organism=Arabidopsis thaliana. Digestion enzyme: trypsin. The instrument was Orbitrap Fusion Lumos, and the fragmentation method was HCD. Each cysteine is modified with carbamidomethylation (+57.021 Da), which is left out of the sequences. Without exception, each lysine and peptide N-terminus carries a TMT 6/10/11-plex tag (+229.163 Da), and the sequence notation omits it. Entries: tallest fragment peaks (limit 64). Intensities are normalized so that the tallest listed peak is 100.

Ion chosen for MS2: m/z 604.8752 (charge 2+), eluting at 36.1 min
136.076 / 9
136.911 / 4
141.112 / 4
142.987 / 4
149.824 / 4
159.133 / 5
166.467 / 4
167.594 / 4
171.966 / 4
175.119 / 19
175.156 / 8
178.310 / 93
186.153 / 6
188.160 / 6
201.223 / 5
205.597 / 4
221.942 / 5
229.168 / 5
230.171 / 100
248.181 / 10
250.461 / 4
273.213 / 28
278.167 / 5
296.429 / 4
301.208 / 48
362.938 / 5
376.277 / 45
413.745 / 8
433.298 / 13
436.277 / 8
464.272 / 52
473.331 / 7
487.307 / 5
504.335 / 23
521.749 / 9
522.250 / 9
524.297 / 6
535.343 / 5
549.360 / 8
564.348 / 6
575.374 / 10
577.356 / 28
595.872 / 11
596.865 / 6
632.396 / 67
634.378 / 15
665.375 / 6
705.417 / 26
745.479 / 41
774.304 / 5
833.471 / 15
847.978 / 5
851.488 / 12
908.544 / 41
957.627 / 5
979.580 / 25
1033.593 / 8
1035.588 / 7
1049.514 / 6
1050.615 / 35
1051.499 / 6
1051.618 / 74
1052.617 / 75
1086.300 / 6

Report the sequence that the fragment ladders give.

The precursor appears at m/z 604.8752 with charge 2+; its neutral mass is 1207.736 Da.

y ions in order from the C-terminus, measured from water plus a proton (19.018):
y1 376.277: +357.259 = K(+229.16)
y2 504.335: +128.058 = Q
y3 575.374: +71.039 = A
y4 632.396: +57.022 = G
y5 745.479: +113.083 = L/I
y6 908.544: +163.065 = Y
From the last y ion to the whole peptide (MH+): 300.20 = A with the terminal +229.16

b series, N-terminal end first, starting from the mass of a proton (1.007):
b1 301.208: +300.201 = A with the terminal +229.16
b2 464.272: +163.064 = Y
b3 577.356: +113.084 = L/I
b4 634.378: +57.022 = G
b5 705.417: +71.039 = A
b6 833.471: +128.054 = Q
From the last b ion up to MH+ less water: 357.26 = K(+229.16)

This spectrum was matched to AYLGAQK, which has a computed mass of 1207.733 Da. These steps cannot tell L from I.

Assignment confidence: 99%
Identified fragments: 376.28 [y1] | 504.34 [y2] | 575.37 [y3] | 632.40 [y4] | 745.48 [y5] | 908.54 [y6] | 301.21 [b1] | 464.27 [b2] | 577.36 [b3] | 634.38 [b4] | 705.42 [b5] | 833.47 [b6] | 487.31 [y2-NH3] | 273.21 [a1] | 436.28 [a2] | 549.36 [a3] | 595.87 [precursor-H2O^2] | 136.08 [imm(Y)] | 230.17 [cleaved tag]